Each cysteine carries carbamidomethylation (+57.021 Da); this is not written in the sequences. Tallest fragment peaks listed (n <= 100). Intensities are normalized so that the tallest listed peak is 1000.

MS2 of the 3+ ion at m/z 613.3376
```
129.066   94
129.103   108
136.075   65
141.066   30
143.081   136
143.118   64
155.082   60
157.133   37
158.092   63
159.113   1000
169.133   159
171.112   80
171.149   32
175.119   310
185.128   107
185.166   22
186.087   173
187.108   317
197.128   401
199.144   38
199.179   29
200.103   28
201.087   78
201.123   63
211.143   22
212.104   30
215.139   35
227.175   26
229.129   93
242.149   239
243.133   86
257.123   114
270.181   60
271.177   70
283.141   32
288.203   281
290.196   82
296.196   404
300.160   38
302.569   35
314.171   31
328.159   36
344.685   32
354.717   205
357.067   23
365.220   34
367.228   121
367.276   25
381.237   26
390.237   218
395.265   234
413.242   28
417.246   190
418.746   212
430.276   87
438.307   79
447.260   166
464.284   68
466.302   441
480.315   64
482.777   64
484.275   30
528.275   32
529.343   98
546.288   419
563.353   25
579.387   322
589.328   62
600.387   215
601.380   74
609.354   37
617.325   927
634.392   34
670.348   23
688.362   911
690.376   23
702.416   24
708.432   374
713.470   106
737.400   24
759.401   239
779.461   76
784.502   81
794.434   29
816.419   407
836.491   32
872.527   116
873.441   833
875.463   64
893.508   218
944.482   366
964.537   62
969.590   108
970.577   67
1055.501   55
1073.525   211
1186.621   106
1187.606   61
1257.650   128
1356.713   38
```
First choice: SVPVVVALEAGGAAAEELR (confidence 0.99)
Modifications: none | Formula: C80H136N22O27 | Share of listed intensity explained: 70% | Bond coverage: 14 of 18 | Protein match: Geranylgeranyl pyrophosphate synthetase (GGPP synthetase) (GGPPSASE) (Geranylgeranyl diphosphate synthase) (fppS, Q0RQT4) | Position in protein: 250-268 | Species: Frankia alni | Order taken from the database: S1-V2, P3-V5, A7-L8
Peak labels: 129.066 int AG, 143.081 int AA, 143.118 int VA-28, 157.133 int AL-28, 158.092 y1-17, 159.113 a2, 169.133 int VP-28, 171.112 int VA, 171.149 int VV-28, 175.119 y1, 185.128 int AL, 186.087 int AGG, 187.108 b2, 197.128 int VP, 199.144 int VV, 200.103 int GAA, 201.087 int EA, 215.139 int LE-28, 243.133 int LE, 257.123 int AGGA, 270.181 int VVA, 271.177 y2-17, 288.203 y2, 296.196 int VPV, 300.160 y5-18^2+, 314.171 int ALE, 344.685 y6^2+, 365.220 b4-18, 395.265 int VPVV, 413.242 int VALE, 417.246 y3, 464.284 b5-18, 466.302 int PVVVA, 528.275 y4-18, 546.288 y4, 563.353 b6-18, 579.387 int PVVVAL, 617.325 y5, 634.392 b7-18, 670.348 y6-18, 688.362 y6, 759.401 y7, 816.419 y8, 873.441 y9, 944.482 y10, 1073.525 y11, 1257.650 y13, 1356.713 y14

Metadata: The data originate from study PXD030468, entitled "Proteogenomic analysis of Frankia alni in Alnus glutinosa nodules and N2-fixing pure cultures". The sample comes from Frankia alni. Conditions of this sample: strain: ACN14a. Peptides were generated by digestion with trypsin. Acquisition instrument: Q Exactive HF.